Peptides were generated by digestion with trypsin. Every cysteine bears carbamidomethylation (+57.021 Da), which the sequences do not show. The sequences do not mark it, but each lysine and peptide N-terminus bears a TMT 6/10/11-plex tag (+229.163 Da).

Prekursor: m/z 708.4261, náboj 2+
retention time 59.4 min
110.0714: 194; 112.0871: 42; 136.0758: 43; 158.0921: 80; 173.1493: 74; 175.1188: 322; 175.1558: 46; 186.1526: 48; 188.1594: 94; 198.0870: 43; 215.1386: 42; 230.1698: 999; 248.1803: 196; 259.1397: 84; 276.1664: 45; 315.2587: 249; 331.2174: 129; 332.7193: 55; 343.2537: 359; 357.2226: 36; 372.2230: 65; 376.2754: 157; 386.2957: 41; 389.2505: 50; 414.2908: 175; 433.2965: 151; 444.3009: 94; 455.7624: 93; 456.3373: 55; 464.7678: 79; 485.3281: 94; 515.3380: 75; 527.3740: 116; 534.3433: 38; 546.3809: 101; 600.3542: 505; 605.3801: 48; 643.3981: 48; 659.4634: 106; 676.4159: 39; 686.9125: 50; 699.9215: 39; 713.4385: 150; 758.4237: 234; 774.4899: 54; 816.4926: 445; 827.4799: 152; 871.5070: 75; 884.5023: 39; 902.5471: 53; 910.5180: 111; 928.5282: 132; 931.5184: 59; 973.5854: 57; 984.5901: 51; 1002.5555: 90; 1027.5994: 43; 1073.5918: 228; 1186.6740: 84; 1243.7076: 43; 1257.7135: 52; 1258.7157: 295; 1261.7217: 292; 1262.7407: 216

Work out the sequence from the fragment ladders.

The 2+ precursor at m/z 708.4261 corresponds to a neutral mass of 1414.838 Da.

The y-ion series, read from the C-terminus, with a start of 19.018 (water plus a proton):
y1 175.1188: +156.1010 = R
y2 276.1664: +101.0476 = T
y3 389.2505: +113.0841 = L/I
y(n) 816.4926: +427.2421 = a stretch that the mass alone does not identify
y(n) 931.5184: +115.0258 = D
y(n) 1002.5555: +71.0371 = A
y(n) 1073.5918: +71.0363 = A
Interval from the last y ion to the full peptide (MH+): 342.25 = L/I with the terminal +229.16

The b series is read from the N-terminus and starts from a proton (1.007):
b1 343.2537: +342.2464 = L/I with the terminal +229.16
b2 414.2908: +71.0371 = A
b3 485.3281: +71.0373 = A
b4 600.3542: +115.0261 = D
b5 713.4385: +113.0843 = L/I
b6 827.4799: +114.0414 = N
b7 928.5282: +101.0483 = T
b8 1027.5994: +99.0712 = V
MH+ minus water minus the last b ion: 370.23 = a stretch that the mass alone does not identify

Match: LAADLNTVLTR, calculated mass 1414.835 Da. Caveat: nothing in these steps tells L from I.

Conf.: 0.99
Fragment matches: 112.0871 -> R-NH3 immonium; 158.0921 -> y1-NH3; 175.1188 -> y1; 215.1386 -> internal LT; 230.1698 -> cleaved tag; 259.1397 -> y2-NH3; 276.1664 -> y2; 315.2587 -> a1; 343.2537 -> b1; 372.2230 -> y3-NH3; 386.2957 -> a2; 389.2505 -> y3; 414.2908 -> b2; 485.3281 -> b3; 600.3542 -> b4; 713.4385 -> b5; 816.4926 -> y7; 827.4799 -> b6; 910.5180 -> b7-H2O; 928.5282 -> b7; 931.5184 -> y8; 1002.5555 -> y9; 1027.5994 -> b8; 1073.5918 -> y10
Probable co-eluting peptide: TLAQDILGK (2+), giving 376.2754 -> y1; 433.2965 -> y2; 444.3009 -> b2; 515.3380 -> b3; 546.3809 -> y3; 643.3981 -> b4; 659.4634 -> y4; 758.4237 -> b5; 774.4899 -> y5; 871.5070 -> b6; 902.5471 -> y6; 973.5854 -> y7; 984.5901 -> b7